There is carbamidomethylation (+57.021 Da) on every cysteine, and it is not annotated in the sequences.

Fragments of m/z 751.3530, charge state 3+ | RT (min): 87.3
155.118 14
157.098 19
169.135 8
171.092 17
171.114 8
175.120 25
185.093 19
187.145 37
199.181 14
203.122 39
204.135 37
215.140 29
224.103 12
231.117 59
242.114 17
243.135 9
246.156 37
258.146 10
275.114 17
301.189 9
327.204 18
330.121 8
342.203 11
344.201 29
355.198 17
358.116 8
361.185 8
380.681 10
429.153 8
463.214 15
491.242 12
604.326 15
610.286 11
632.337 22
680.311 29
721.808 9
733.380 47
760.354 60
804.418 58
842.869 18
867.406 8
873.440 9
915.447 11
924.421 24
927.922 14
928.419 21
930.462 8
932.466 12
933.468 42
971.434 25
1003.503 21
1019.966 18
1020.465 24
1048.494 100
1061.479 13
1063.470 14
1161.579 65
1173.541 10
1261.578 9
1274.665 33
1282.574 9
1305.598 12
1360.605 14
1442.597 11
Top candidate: ITPSGLLECGYHGWAFSGDGK [90%]
Modified residues: only the fixed ones; Elemental formula: C101H146N26O31S; Calculated mass: 2251.0368 Da; Precursor mass error: +0.2 ppm; Intensity explained: 13%; Protein: Rieske domain-containing protein (CHLRE_10g450550v5, A0A2K3DB48); Protein's organism: Chlamydomonas reinhardtii; Precursor neutral mass: 2251.037 Da
Interpreted peaks: y2 at 204.135; y5 at 463.214; y6 at 610.286; y8 at 867.406; y9 at 924.421; y10 at 1061.479; b2 at 215.140; a2 at 187.145

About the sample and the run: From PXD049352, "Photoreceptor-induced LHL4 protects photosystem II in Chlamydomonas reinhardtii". Species sampled: Chlamydomonas reinhardtii. For digestion, trypsin was used. Spectra were acquired on Orbitrap Exploris 480.